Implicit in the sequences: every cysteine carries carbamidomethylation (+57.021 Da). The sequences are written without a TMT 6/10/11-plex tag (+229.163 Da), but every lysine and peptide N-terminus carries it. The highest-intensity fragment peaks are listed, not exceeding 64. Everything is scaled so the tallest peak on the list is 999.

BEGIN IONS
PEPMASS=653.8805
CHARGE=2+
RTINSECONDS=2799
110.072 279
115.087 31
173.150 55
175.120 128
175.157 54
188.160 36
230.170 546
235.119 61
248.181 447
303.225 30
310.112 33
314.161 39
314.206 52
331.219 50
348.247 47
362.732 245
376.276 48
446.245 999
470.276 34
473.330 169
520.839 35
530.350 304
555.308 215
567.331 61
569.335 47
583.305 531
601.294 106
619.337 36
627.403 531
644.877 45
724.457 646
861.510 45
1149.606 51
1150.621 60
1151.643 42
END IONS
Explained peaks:
y1+ +K	376.276
y2+ +P	473.330
y3+ +G	530.350
y4+ +P	627.403
y4++	314.206
y5+ +P	724.457
y5++	362.732
y6+ +H	861.510
b1+ +T	331.219
b2+ +D	446.245
b3+ +H	583.305
a1+	303.225
a3+	555.308
p-H2O++	644.877
internal HP	235.119
imm(H)	110.072
whole tag	230.170
Assignment: TDHPPGPK
Confidence: firm, 99%
Modified residues: only the fixed ones
Theoretical neutral mass: 1305.7447 Da
Mass error: +1.4 ppm
Matched intensity: 78%
Bonds covered: 7 of 7
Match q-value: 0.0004

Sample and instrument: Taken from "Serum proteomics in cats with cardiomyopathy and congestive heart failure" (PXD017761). Sample from Felis catus. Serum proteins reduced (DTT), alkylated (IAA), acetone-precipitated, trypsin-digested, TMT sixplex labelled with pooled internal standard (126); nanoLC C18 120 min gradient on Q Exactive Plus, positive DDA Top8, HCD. The sample: material: serum. For digestion, trypsin was used.